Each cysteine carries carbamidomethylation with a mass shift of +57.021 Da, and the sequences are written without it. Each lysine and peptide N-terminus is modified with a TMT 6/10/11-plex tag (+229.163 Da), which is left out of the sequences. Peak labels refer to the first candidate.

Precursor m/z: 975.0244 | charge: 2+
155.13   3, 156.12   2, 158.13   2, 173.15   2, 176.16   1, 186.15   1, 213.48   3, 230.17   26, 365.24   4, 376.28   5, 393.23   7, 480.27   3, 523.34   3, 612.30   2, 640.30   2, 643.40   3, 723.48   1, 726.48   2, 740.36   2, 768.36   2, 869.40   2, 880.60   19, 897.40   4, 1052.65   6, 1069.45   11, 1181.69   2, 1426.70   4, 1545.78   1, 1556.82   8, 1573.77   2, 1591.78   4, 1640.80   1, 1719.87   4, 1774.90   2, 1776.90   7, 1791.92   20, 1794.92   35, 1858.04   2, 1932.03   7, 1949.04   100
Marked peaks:
| m/z | ion |
|---|---|
| 376.28 | y1 +K |
| 523.34 | y2 +F |
| 880.60 | y3 +K |
| 1052.65 | y5 +GD |
| 1181.69 | y6 +E |
| 1556.82 | y9 +SCQ |
| 393.23 | b1 +Y |
| 480.27 | b2 +S |
| 640.30 | b3 +C |
| 768.36 | b4 +Q |
| 897.40 | b5 +E |
| 1069.45 | b7 +GD |
| 1426.70 | b8 +K |
| 1573.77 | b9 +F |
| 365.24 | a1 |
| 612.30 | a3 |
| 740.36 | a4 |
| 869.40 | a5 |
| 1545.78 | a9 |
| 1949.04 | parent |
| 230.17 | cleaved tag |
Proposed peptides:
1) YSCQEGDKFK (99%)
PTMs: only the fixed ones
Elemental formula: C78[13C]12H140N17[15N]3O25S
Calculated monoisotopic mass: 1948.0333 Da
Precursor mass error: +0.5 ppm
Bond coverage: 8 of 9
Protein: Protein S100-A2 (S100A2, P29034)
Position in protein: 20-29
Taxon: Homo sapiens

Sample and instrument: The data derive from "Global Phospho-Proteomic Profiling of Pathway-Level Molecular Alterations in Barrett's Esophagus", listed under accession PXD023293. organism=Homo sapiens. Experimental condition: material: esophageal biopsy; multiplexed: Barrett's esophagus, paired adjacent normal and non-Barrett's control biopsies. Proteins were cut into peptides with trypsin. The peptides were measured on Q Exactive HF-X. The peak lists were processed by MaxQuant, which moves fragments of known charge to their 1+ m/z.